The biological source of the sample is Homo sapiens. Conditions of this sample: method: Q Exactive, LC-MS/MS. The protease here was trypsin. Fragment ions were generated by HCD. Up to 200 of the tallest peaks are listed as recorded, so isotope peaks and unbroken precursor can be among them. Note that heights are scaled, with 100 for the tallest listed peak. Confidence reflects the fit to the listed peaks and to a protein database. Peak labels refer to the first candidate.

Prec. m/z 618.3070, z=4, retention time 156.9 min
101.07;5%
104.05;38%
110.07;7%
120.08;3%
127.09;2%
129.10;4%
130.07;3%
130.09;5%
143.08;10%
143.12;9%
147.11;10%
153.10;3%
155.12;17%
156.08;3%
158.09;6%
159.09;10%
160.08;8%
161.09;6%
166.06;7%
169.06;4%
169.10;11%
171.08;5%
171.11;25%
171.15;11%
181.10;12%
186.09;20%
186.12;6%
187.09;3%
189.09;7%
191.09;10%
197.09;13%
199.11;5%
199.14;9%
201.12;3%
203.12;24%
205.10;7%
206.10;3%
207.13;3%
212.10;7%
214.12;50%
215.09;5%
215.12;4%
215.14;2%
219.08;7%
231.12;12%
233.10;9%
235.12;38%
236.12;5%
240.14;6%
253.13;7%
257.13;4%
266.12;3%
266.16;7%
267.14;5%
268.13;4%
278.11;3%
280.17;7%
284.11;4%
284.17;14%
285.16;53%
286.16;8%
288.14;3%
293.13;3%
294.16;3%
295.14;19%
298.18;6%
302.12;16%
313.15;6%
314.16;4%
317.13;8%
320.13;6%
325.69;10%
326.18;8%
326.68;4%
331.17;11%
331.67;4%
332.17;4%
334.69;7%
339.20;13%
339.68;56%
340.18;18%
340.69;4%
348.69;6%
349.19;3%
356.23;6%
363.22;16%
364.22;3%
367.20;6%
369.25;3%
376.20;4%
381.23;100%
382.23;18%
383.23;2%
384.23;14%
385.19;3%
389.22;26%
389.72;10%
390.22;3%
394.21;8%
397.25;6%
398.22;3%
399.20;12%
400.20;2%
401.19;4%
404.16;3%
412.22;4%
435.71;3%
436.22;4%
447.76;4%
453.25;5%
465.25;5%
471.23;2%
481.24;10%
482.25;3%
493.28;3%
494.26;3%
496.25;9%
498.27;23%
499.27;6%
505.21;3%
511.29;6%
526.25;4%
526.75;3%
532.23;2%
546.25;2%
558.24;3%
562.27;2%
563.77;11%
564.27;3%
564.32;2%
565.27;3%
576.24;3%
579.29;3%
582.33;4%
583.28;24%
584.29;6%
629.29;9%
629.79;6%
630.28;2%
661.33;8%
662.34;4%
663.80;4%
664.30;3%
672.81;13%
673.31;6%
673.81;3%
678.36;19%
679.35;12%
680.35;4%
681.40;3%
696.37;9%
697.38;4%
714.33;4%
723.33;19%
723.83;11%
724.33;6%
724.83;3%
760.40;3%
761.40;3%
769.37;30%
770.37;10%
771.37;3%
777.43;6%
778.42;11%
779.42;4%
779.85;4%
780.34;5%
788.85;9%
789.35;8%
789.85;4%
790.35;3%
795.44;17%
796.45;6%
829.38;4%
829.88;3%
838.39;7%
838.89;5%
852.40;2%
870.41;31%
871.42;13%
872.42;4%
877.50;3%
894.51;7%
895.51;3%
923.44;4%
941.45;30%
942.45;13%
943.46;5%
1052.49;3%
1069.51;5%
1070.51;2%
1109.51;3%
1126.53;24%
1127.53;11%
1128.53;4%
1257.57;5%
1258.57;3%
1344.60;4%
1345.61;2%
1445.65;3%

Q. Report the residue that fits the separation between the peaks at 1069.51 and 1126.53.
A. For a gap of 57.02, the match is glycine (G), with residue mass 57.02.

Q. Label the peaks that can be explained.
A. 147.11 -> y(1) +K; 284.17 -> y(2) +H; 381.23 -> y(3) +P; 496.25 -> y(4) +D; 583.28 -> y(5) +S; 769.37 -> y(6) +W; 385.19 -> y(6)++; 257.13 -> y(6)+++; 870.41 -> y(7) +T; 435.71 -> y(7)++; 941.45 -> y(8) +A; 471.23 -> y(8)++; 1069.51 -> y(9) +Q; 1126.53 -> y(10) +G; 563.77 -> y(10)++; 1257.57 -> y(11) +M; 629.29 -> y(11)++; 1344.60 -> y(12) +S; 672.81 -> y(12)++; 1445.65 -> y(13) +T; 723.33 -> y(13)++; 788.85 -> y(14)++ +M; 838.39 -> y(15)++ +V; 214.12 -> b(2) +VN; 285.16 -> b(3) +A; 384.23 -> b(4) +V; 498.27 -> b(5) +N; 696.37 -> b(7) +PT; 795.44 -> b(8) +V; 894.51 -> b(9) +V; 129.10 -> y(1)-H2O; 130.09 -> y(1)-NH3; 266.16 -> y(2)-H2O; 363.22 -> y(3)-H2O; 852.40 -> y(7)-H2O; 923.44 -> y(8)-H2O; 1052.49 -> y(9)-NH3; 526.25 -> y(9)-H2O++; 1109.51 -> y(10)-NH3; 663.80 -> y(12)-H2O++; 714.33 -> y(13)-H2O++; 779.85 -> y(14)-H2O++; 780.34 -> y(14)-NH3++; 829.38 -> y(15)-H2O++; 197.09 -> b(2)-NH3; 267.14 -> b(3)-H2O; 268.13 -> b(3)-NH3; 367.20 -> b(4)-NH3; 481.24 -> b(5)-NH3; 678.36 -> b(7)-H2O; 777.43 -> b(8)-H2O; 778.42 -> b(8)-NH3; 186.12 -> a(2); 356.23 -> a(4); 143.12 -> int(AV-CO); 158.09 -> int(NA-CO); 161.09 -> int(TS-CO); 171.08 -> int(TS-H2O); 171.11 -> int(AV); 171.15 -> int(VV-CO); 181.10 -> int(PT-H2O); 186.09 -> int(NA); 189.09 -> int(TS); 191.09 -> int(SM-CO); 199.11 -> int(PT); 199.14 -> int(VV); 201.12 -> int(TV); 203.12 -> int(VM-CO); 205.10 -> int(MT-CO); 207.13 -> int(PH-CO); 212.10 -> int(NP); 215.09 -> int(MT-H2O); 219.08 -> int(SM); 231.12 -> int(VM); 233.10 -> int(MT); 235.12 -> int(PH); 280.17 -> int(PTV-H2O); 288.14 -> int(TW); 295.14 -> int(NPT-H2O); 298.18 -> int(PTV); 302.12 -> int(MTS-H2O); 313.15 -> int(NPT); 314.16 -> int(VMT-H2O); 317.13 -> int(MGQ); 320.13 -> int(MTS); 332.17 -> int(VMT); 397.25 -> int(PTVV); 399.20 -> int(NAVN); 404.16 -> int(SMGQ); 412.22 -> int(VNPT); 101.07 -> imm. Q; 104.05 -> imm. M; 110.07 -> imm. H; 159.09 -> imm. W; 187.09 -> int(NA) 13C; 215.12 -> b(2) 13C; 236.12 -> int(PH) 13C; 286.16 -> b(3) 13C; 364.22 -> y(3)-H2O 13C; 382.23 -> y(3) 13C; 383.23 -> y(3) 13C2; 400.20 -> int(NAVN) 13C; 482.25 -> b(5)-NH3 13C; 499.27 -> b(5) 13C; 526.75 -> y(9)-H2O++ 13C; 564.27 -> y(10)++ 13C; 584.29 -> y(5) 13C; 629.79 -> y(11)++ 13C; 664.30 -> y(12)-H2O++ 13C; 673.31 -> y(12)++ 13C; 673.81 -> y(12)++ 13C2; 697.38 -> b(7) 13C; 723.83 -> y(13)++ 13C; 770.37 -> y(6) 13C; 771.37 -> y(6) 13C2; 779.42 -> b(8)-NH3 13C; 789.35 -> y(14)++ 13C; 789.85 -> y(14)++ 13C2; 790.35 -> y(14)++ 13C3; 796.45 -> b(8) 13C; 829.88 -> y(15)-H2O++ 13C; 838.89 -> y(15)++ 13C; 871.42 -> y(7) 13C; 872.42 -> y(7) 13C2; 895.51 -> b(9) 13C; 942.45 -> y(8) 13C; 943.46 -> y(8) 13C2; 1070.51 -> y(9) 13C; 1127.53 -> y(10) 13C; 1128.53 -> y(10) 13C2; 1258.57 -> y(11) 13C; 1345.61 -> y(12) 13C

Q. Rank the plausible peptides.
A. VNAVNPTVVMTSMGQATWSDPHK
Confidence in the match: very high, 99%
Other candidates: none close

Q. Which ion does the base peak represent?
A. That peak, m/z 381.23, is y(3): the last 3 residues (PHK), charge 1+.